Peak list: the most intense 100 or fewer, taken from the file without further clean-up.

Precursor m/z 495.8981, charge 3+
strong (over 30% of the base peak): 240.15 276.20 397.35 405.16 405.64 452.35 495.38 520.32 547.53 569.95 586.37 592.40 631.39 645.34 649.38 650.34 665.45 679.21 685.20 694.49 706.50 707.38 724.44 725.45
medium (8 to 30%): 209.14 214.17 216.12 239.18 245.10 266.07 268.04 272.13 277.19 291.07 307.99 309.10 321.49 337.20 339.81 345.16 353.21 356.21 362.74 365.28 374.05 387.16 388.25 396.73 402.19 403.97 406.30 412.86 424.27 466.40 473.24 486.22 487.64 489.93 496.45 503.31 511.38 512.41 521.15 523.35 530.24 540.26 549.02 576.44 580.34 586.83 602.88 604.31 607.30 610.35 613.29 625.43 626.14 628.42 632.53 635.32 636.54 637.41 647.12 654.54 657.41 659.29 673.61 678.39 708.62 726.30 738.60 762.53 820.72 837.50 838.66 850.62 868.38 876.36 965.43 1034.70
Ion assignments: y2 = 276.20 | y3 = 405.16 | y4 = 520.32 | y5 = 649.38 | y6 = 762.53 | y10++ = 586.37 | b2 = 214.17 | b4 = 452.35 | b5 = 523.35 | b6 = 610.35 | b7 = 724.44 | b7++ = 362.74 | b8 = 837.50 | y3-NH3 = 388.25 | y4-NH3 = 503.31 | y4 M+1 = 521.15 | b7 M+1 = 725.45 | b8 M+1 = 838.66
Potential peptides:
1) VNTHASNLEDEKE (99%)
Modified residues: none; Chemical formula: C60H96N18O26; Precursor error: -1.2 ppm; Measured neutral mass: 1484.672 Da; Peptide ends: one end was not made by the enzyme; Stretches of unproven order: V1-N2, K12-E13

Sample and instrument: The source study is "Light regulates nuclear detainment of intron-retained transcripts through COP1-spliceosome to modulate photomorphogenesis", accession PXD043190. Species sampled: Arabidopsis thaliana. Experimental condition: genotype: DCS4 overexpression (Flag tag); treatment: immunoprecipitation bait DCS4 (Flag tag). Proteolysis: trypsin. Spectra from Orbitrap Fusion, fragmentation method HCD. Fragments were measured at unit resolution, so match them within 0.5 m/z.